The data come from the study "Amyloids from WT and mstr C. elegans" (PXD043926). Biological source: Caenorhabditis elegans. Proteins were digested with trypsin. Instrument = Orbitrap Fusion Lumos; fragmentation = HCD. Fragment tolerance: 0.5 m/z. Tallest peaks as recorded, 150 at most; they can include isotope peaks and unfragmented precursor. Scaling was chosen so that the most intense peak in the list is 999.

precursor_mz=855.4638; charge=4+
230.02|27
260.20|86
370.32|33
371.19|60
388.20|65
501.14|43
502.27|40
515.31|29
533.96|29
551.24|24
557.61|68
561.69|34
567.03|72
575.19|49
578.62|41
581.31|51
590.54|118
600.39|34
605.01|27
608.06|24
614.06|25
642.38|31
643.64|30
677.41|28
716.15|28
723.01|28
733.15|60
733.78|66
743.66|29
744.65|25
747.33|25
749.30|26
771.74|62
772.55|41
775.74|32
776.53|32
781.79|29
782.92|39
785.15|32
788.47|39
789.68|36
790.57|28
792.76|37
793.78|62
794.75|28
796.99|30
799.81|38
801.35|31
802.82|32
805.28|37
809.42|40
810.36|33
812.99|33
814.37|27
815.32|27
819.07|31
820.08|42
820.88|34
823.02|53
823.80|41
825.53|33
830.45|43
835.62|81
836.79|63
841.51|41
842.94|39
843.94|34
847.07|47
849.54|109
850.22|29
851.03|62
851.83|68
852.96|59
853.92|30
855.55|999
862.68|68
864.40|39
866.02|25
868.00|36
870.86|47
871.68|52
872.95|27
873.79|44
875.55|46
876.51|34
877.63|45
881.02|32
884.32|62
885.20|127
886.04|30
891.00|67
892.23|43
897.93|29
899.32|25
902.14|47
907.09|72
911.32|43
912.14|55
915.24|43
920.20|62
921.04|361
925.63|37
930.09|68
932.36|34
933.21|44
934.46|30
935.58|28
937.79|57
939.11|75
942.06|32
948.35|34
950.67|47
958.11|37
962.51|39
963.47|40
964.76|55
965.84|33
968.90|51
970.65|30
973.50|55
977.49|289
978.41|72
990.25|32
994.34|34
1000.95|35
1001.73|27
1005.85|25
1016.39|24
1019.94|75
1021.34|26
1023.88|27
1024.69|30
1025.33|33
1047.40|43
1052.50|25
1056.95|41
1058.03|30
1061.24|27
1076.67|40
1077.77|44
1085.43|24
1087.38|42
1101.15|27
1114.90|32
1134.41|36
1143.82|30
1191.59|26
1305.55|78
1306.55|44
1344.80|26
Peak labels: 260.20 = y2, 388.20 = y3, 590.54 = b17^3+, 600.39 = y5, 677.41 = b6, 788.47 = y7, 814.37 = b7, 825.53 = y17^2+, 849.54 = b16^2+, 875.55 = y8, 885.20 = b17^2+, 921.04 = b18^2+, 939.11 = y20^2+, 962.51 = y9, 977.49 = b19^2+, 1076.67 = y11, 1305.55 = y14, 1306.55 = y14 M+1
Candidates, best first: {"LITHLVHTLKSGQIGVAAIC(+57.02)N(+0.98)GGGGSSGMVIQKL via the M+1 peak": 0.90}
Theoretical neutral mass: 3416.8272 Da; Share of listed intensity explained: 21%; Bond coverage: 15 of 33; Precursor neutral mass: 3417.826 Da (M+1 peak)